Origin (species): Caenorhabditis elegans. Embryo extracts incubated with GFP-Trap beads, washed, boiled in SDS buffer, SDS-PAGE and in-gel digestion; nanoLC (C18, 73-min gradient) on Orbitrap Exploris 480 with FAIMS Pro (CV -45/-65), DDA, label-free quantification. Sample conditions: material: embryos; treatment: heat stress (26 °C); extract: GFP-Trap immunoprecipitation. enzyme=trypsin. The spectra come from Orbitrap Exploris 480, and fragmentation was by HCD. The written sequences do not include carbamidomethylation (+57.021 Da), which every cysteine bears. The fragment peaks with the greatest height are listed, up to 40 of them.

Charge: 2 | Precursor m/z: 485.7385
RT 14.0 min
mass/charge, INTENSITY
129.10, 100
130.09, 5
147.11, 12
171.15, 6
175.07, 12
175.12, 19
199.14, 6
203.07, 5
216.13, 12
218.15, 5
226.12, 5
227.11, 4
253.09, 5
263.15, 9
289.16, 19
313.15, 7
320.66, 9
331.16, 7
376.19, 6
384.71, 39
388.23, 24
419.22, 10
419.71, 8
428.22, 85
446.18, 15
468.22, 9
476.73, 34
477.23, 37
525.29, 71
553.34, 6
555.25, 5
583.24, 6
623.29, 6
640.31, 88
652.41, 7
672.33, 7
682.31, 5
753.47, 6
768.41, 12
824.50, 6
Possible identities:
1) DSKDHVNR - 99%
Calculated monoisotopic mass: 969.4628 Da
Mass error: -0.4 ppm
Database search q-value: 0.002
Protein's organism: Caenorhabditis elegans
Measured neutral mass: 969.462 Da
Termini: one end was not made by the enzyme
Order not fixed by the main ion series: none
Identified fragments: 175.12 = y1, 289.16 = y2, 388.23 = y3, 525.29 = y4, 263.15 = y4^2+, 640.31 = y5, 320.66 = y5^2+, 768.41 = y6, 384.71 = y6^2+, 428.22 = y7^2+, 203.07 = b2, 331.16 = b3, 446.18 = b4, 583.24 = b5, 682.31 = b6, 623.29 = y5-NH3, 376.19 = y6-NH3^2+, 419.22 = y7-H2O^2+, 419.71 = y7-NH3^2+, 313.15 = b3-H2O, 175.07 = a2, 555.25 = a5, 476.73 = parent-H2O^2+, 477.23 = parent-NH3^2+, 216.13 = int. SK, 253.09 = int. DH, 468.22 = int. SKDH